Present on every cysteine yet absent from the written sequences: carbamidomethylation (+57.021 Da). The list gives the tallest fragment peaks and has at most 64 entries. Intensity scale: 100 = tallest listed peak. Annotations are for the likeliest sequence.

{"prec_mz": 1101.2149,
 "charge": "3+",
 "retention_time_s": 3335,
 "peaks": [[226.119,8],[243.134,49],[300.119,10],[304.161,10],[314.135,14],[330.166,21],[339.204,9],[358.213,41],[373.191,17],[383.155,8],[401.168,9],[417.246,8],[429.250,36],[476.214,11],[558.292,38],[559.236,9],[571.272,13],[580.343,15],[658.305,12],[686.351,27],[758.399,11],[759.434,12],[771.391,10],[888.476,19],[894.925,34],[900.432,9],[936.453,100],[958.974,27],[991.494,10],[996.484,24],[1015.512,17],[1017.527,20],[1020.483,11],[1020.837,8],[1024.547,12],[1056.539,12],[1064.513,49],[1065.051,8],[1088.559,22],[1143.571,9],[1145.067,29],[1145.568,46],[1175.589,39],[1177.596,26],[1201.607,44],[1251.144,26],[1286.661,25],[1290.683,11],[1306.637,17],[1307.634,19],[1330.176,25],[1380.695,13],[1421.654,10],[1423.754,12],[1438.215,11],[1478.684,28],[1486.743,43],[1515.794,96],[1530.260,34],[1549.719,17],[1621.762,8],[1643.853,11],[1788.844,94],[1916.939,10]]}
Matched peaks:
mz,ion
304.161,y_2
417.246,y_3
759.434,y_6
888.476,y_7
1017.527,y_8
1088.559,y_9
1175.589,y_10
1306.637,y_11
1421.654,y_12
1478.684,y_13
1549.719,y_14
1788.844,y_17
894.925,y_17++
1916.939,y_18
958.974,y_18++
1015.512,y_19++
1065.051,y_20++
1145.067,y_21++
1201.607,y_22++
1251.144,y_23++
1286.661,y_24++
1330.176,y_25++
1380.695,y_26++
1438.215,y_27++
1486.743,y_28++
991.494,y_28+++
1530.260,y_29++
243.134,b_2
330.166,b_3
900.432,b_9
1056.539,y_20-NH3++
300.119,int SPD
314.135,int ESP
373.191,int VIC
401.168,int SPDT
571.272,int PDTSAV
1145.568,y_21++ 13C
1307.634,y_11 13C
Plausible peptides:
* IESPDTSAVICVLKPAAAGDMSAEETQLLER	0.99
Elemental formula: C139H233N37O51S2
Theoretical neutral mass: 3300.6218 Da
Precursor error: +0.3 ppm
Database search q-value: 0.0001
Neutral mass: 3300.623 Da
Order not fixed by the main ion series: I1-E2, P15-A17, T26-L28, E30-R31

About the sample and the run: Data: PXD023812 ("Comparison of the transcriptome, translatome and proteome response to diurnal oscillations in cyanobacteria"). Sample from Synechocystis sp. PCC 6803 substr. GT-I. Sample details: strain: PCC 6803 substrain GT-I; material: cells; medium: BG-11; setting: turbidostat photobioreactor, artificial day-night light regime, 7% CO2. Peptides were produced with trypsin as the protease. Fragment spectra were generated by HCD and measured on Q Exactive HF.